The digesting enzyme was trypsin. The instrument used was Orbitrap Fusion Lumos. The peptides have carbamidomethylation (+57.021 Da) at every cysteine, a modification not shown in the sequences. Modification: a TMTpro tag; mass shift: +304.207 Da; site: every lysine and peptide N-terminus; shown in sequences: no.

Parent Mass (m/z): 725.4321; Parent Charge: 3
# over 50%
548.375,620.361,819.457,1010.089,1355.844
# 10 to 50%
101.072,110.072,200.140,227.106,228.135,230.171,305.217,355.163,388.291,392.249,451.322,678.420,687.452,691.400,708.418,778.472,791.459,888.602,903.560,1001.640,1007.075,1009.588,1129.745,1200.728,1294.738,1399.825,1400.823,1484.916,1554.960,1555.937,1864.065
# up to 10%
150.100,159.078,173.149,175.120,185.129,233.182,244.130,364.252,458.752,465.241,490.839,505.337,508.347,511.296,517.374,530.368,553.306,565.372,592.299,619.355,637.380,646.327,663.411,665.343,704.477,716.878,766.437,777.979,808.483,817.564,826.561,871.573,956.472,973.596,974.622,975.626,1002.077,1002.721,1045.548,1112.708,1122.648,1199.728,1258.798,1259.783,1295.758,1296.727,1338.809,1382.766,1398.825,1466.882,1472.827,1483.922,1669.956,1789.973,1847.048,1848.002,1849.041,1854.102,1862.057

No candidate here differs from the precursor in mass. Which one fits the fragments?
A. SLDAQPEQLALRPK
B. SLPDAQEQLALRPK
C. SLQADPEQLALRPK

(A)
Tally of matched b and y ions: 18 for A, 12 for B and 15 for C.

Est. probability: 99%
Fragment matches: 1355.844 -> y9, 548.375 -> y2, 620.361 -> b3, 819.457 -> b5, 392.249 -> b1, 691.400 -> b4, 305.217 -> cleaved tag, 355.163 -> internal-QPE, 687.452 -> y3-NH3, 451.322 -> y1, 678.420 -> y9++, 791.459 -> a5, 888.602 -> y5, 1129.745 -> y7, 227.106 -> internal-PE, 101.072 -> imm(Q), 530.368 -> y2-H2O, 505.337 -> b2, 565.372 -> y7++, 1045.548 -> b7, 1669.956 -> y12, 1258.798 -> y8, 185.129 -> internal-LA, 1112.708 -> y7-NH3, 871.573 -> y5-NH3, 704.477 -> y3, 817.564 -> y4, 364.252 -> a1, 1338.809 -> y9-NH3, 1466.882 -> y10-NH3, 777.979 -> y11++